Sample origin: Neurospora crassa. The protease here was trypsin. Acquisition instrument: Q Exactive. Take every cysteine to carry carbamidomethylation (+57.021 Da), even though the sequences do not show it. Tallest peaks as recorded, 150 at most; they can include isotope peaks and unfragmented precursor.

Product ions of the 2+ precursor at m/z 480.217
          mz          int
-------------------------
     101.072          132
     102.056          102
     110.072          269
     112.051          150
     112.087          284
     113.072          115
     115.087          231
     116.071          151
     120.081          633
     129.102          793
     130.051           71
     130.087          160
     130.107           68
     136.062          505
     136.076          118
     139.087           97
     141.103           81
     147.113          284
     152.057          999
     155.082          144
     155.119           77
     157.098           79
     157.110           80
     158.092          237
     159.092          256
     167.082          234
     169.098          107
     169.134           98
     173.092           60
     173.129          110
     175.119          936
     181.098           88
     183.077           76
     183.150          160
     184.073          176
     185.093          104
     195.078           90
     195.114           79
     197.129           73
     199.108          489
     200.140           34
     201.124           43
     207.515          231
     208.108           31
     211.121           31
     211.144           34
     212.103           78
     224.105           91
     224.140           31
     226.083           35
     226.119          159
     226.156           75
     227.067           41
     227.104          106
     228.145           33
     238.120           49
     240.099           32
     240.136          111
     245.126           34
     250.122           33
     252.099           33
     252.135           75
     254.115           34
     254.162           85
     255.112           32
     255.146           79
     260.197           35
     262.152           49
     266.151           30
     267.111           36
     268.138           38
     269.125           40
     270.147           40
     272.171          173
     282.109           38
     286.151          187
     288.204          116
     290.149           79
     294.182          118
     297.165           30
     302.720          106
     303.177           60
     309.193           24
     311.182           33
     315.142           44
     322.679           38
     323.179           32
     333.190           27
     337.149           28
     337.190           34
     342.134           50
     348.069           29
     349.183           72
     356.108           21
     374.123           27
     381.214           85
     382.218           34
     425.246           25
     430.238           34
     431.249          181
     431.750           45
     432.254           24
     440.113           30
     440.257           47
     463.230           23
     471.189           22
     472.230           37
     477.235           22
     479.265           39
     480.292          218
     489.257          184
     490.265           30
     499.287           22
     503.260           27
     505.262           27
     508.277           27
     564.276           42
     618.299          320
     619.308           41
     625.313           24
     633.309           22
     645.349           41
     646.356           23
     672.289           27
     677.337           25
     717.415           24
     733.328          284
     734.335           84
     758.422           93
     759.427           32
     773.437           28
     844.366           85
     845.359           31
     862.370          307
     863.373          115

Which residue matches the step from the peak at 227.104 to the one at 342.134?
Measured gap 115.030 versus residue mass 115.027: a match to aspartate (D).

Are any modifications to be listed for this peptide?
Modifications to report: none.

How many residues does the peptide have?
Its length is 7 residues.

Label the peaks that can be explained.
175.119 → y_1 +R
303.177 → y_2 +Q
489.257 → y_3 +W
618.299 → y_4 +E
733.328 → y_5 +D
862.370 → y_6 +E
227.104 → b_2 +PE
342.134 → b_3 +D
157.110 → y_1-H2O
158.092 → y_1-NH3
286.151 → y_2-NH3
472.230 → y_3-NH3
844.366 → y_6-H2O
199.108 → a_2
101.072 → imm Q
102.056 → imm E
112.087 → imm R-NH3
159.092 → imm W
490.265 → y_3 13C
619.308 → y_4 13C
734.335 → y_5 13C
863.373 → y_6 13C

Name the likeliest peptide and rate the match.
PEDEWQR, probability 99%